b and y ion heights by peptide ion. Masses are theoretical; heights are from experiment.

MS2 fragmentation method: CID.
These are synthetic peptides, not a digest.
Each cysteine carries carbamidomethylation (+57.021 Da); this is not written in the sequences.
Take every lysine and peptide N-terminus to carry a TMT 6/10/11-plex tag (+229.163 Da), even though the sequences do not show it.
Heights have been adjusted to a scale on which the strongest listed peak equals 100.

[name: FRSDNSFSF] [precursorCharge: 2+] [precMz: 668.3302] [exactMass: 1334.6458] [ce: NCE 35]
# m/e	RelativeIntensity [%]	label
253.12	15	y(2)
368.20	100	b(4)²⁺
377.24	5	b(1)
400.19	4	y(3)
425.22	15	b(5)²⁺
468.74	28	b(6)²⁺
480.21	1	y(8)²⁺
487.22	2	y(4)
533.34	20	b(2)
542.27	72	b(7)²⁺
585.79	81	b(8)²⁺
601.26	4	y(5)
620.37	5	b(3)
735.40	42	b(4)
849.44	6	b(5)
936.47	11	b(6)
959.42	6	y(8)
1083.54	20	b(7)
1170.57	5	b(8)

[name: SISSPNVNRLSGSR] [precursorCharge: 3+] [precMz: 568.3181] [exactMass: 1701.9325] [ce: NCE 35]
# m/e	RelativeIntensity [%]	label
175.12	9	y(1)
317.20	13	b(1)
319.17	9	y(3)
338.20	2	y(6)²⁺
395.22	4	y(7)²⁺
406.20	23	y(4)
430.29	13	b(2)
444.75	4	y(8)²⁺
501.78	4	y(9)²⁺
517.32	17	b(3)
519.29	40	y(5)
550.30	19	y(10)²⁺
592.83	28	b(9)²⁺
593.82	13	y(11)²⁺
604.35	72	b(4)
637.33	30	y(12)²⁺
649.37	13	b(10)²⁺
675.39	4	y(6)
692.89	17	b(11)²⁺
693.88	40	y(13)²⁺
701.40	2	b(5)
721.40	23	b(12)²⁺
764.92	100	b(13)²⁺
789.43	2	y(7)
815.45	38	b(6)
914.51	9	b(7)
1028.56	2	b(8)

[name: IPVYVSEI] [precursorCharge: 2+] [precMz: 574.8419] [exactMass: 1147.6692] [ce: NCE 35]
# m/e	RelativeIntensity [%]	label
261.14	10	y(2)
343.25	90	b(1)
348.18	38	y(3)
440.31	5	b(2)
447.24	14	y(4)
539.38	100	b(3)
610.31	19	y(5)
702.44	29	b(4)
801.51	100	b(5)
806.43	43	y(7)
888.54	33	b(6)
1017.58	14	b(7)

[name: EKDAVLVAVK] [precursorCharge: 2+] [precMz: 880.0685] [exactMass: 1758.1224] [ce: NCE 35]
# m/e	RelativeIntensity [%]	label
359.21	5	b(1)
376.28	50	y(1)
475.34	28	y(2)
501.31	6	b(5)²⁺
546.38	40	y(3)
557.85	20	b(6)²⁺
607.38	22	b(7)²⁺
642.90	43	b(8)²⁺
645.45	17	y(4)
692.43	8	b(9)²⁺
700.97	47	y(9)²⁺
716.47	13	b(2)
758.53	29	y(5)
831.50	100	b(3)
857.60	26	y(6)
902.53	15	b(4)
928.64	77	y(7)
1001.60	26	b(5)
1043.67	9	y(8)
1114.69	43	b(6)
1213.76	61	b(7)
1284.79	45	b(8)
1383.86	42	b(9)
1400.92	9	y(9)

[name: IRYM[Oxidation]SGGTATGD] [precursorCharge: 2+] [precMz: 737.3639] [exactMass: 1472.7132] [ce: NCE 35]
# m/e	RelativeIntensity [%]	label
292.11	7	y(3)
343.25	6	b(1)
363.15	5	y(4)
464.20	2	y(5)
477.26	4	b(6)²⁺
499.36	12	b(2)
505.77	2	b(7)²⁺
521.22	6	y(6)
556.29	27	b(8)²⁺
566.24	2	y(11)²⁺
578.24	15	y(7)
591.81	79	b(9)²⁺
642.33	100	b(10)²⁺
662.42	16	b(3)
665.27	9	y(8)
670.85	66	b(11)²⁺
809.45	11	b(4)
896.49	4	b(5)
953.51	4	b(6)
975.37	5	y(10)
1010.53	5	b(7)
1111.58	8	b(8)
1131.47	11	y(11)
1182.61	17	b(9)
1283.66	2	b(10)

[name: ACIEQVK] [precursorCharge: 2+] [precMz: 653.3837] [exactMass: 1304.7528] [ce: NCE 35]
# m/e	RelativeIntensity [%]	label
301.21	29	b(1)
376.28	100	y(1)
461.24	43	b(2)
475.34	29	y(2)
574.32	29	b(3)
603.40	43	y(3)
703.36	43	b(4)
732.45	43	y(4)
831.42	43	b(5)
845.53	29	y(5)
930.49	43	b(6)
1005.56	43	y(6)

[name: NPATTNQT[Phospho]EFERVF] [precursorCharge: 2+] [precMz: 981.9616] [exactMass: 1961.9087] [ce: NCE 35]
# m/e	RelativeIntensity [%]	label
344.21	66	b(1)
421.26	17	y(3)
441.27	6	b(2)
504.22	1	y(7)²⁺
512.30	23	b(3)
550.30	8	y(4)
568.24	2	y(8)²⁺
613.35	5	b(4)
625.27	3	y(9)²⁺
675.79	2	y(10)²⁺
697.37	50	y(5)
714.40	27	b(5)
726.31	2	y(11)²⁺
761.83	21	y(12)²⁺
810.36	11	y(13)²⁺
826.41	20	y(6)
828.44	11	b(6)
849.89	22	b(12)²⁺
899.42	60	b(13)²⁺
956.50	9	b(7)
1007.42	20	y(7)
1135.48	8	y(8)
1137.51	3	b(8)
1249.52	26	y(9)
1266.56	13	b(9)
1350.57	100	y(10)
1413.62	4	b(10)
1451.62	4	y(11)
1522.66	48	y(12)
1542.67	5	b(11)
1619.71	47	y(13)

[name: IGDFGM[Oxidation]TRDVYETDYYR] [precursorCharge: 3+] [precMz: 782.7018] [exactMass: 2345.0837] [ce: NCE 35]
# m/e	RelativeIntensity [%]	label
501.25	67	y(3)
515.30	67	b(3)
717.32	17	y(5)
740.84	8	y(11)²⁺
750.87	42	b(11)²⁺
815.39	17	b(12)²⁺
916.40	100	y(14)²⁺
923.43	100	b(14)²⁺
1002.43	8	y(16)²⁺
1004.96	8	b(15)²⁺
1009.43	8	y(7)
1086.49	17	b(16)²⁺
1108.49	8	y(8)

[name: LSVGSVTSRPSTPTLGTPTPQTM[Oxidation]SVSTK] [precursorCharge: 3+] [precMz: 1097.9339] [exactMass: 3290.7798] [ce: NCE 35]
# m/e	RelativeIntensity [%]	label
343.25	11	b(1)
376.28	22	y(1)
430.29	22	b(2)
477.32	11	y(2)
529.35	22	b(3)
558.83	11	b(9)²⁺
564.36	44	y(3)
612.33	33	y(9)²⁺
663.42	22	y(4)
673.41	22	b(5)
701.40	11	b(12)²⁺
711.38	22	y(11)²⁺
750.46	33	y(5)
772.48	22	b(6)
856.99	33	b(15)²⁺
873.52	11	b(7)
885.50	33	b(16)²⁺
936.03	100	b(17)²⁺
946.01	22	y(16)²⁺
960.56	11	b(8)
998.54	22	y(7)
1035.08	67	b(19)²⁺
1083.60	44	b(20)²⁺
1116.66	22	b(9)
1147.63	33	b(21)²⁺
1198.16	22	b(22)²⁺
1223.65	44	y(9)
1260.66	22	y(22)²⁺
1364.72	33	b(25)²⁺
1382.22	44	y(25)²⁺
1401.79	22	b(12)
1421.75	44	y(11)
1431.76	11	y(26)²⁺
1458.76	11	b(27)²⁺
1475.27	56	y(27)²⁺
1522.80	11	y(12)
1871.04	22	b(17)

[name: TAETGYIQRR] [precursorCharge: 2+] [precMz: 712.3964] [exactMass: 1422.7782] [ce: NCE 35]
# m/e	RelativeIntensity [%]	label
331.22	8	y(2)
402.26	8	b(2)
531.30	40	b(3)
547.29	5	y(9)²⁺
625.34	48	b(9)²⁺
632.35	8	b(4)
689.37	22	b(5)
792.45	2	y(6)
852.43	15	b(6)
893.50	27	y(7)
965.51	15	b(7)
1093.57	15	y(9)
1249.67	100	b(9)

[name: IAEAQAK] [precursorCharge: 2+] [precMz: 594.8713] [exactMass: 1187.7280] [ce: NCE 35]
# m/e	RelativeIntensity [%]	label
343.25	51	b(1)
376.28	42	y(1)
414.29	39	b(2)
423.75	6	y(6)²⁺
447.31	41	y(2)
543.33	62	b(3)
575.37	40	y(3)
614.37	21	b(4)
646.41	55	y(4)
742.43	29	b(5)
775.45	40	y(5)
813.47	34	b(6)
846.49	100	y(6)

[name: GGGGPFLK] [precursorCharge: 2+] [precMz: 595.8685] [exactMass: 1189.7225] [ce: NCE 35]
# m/e	RelativeIntensity [%]	label
287.19	17	b(1)
344.21	15	b(2)
367.24	1	y(4)²⁺
376.28	100	y(1)
401.23	25	b(3)
424.27	1	y(6)²⁺
452.78	1	y(7)²⁺
458.26	55	b(4)
489.36	42	y(2)
555.31	4	b(5)
636.43	9	y(3)
702.38	69	b(6)
733.48	49	y(4)
790.50	26	y(5)
815.46	78	b(7)
847.52	20	y(6)
904.55	27	y(7)

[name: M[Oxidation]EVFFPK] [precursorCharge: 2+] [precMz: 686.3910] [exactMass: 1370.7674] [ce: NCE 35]
# m/e	RelativeIntensity [%]	label
376.28	14	y(1)
377.21	12	b(1)
473.33	100	y(2)
506.25	22	b(2)
605.32	25	b(3)
620.40	32	y(3)
752.39	20	b(4)
767.47	30	y(4)
866.53	32	y(5)
899.45	46	b(5)
995.58	18	y(6)
996.51	16	b(6)

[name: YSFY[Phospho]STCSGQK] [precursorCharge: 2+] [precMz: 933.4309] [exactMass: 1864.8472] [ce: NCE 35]
# m/e	RelativeIntensity [%]	label
376.28	72	y(1)
393.23	66	b(1)
455.24	1	y(6)²⁺
480.27	42	b(2)
504.33	20	y(2)
561.36	36	y(3)
620.27	1	y(8)²⁺
627.33	32	b(3)
648.39	48	y(4)
693.80	1	y(9)²⁺
808.42	48	y(5)
870.36	100	b(4)
909.47	51	y(6)
957.40	8	b(5)
996.50	63	y(7)
1058.44	12	b(6)
1218.47	15	b(7)
1239.53	35	y(8)
1305.51	3	b(8)
1362.53	10	b(9)
1386.60	49	y(9)
1473.63	81	y(10)
1490.59	42	b(10)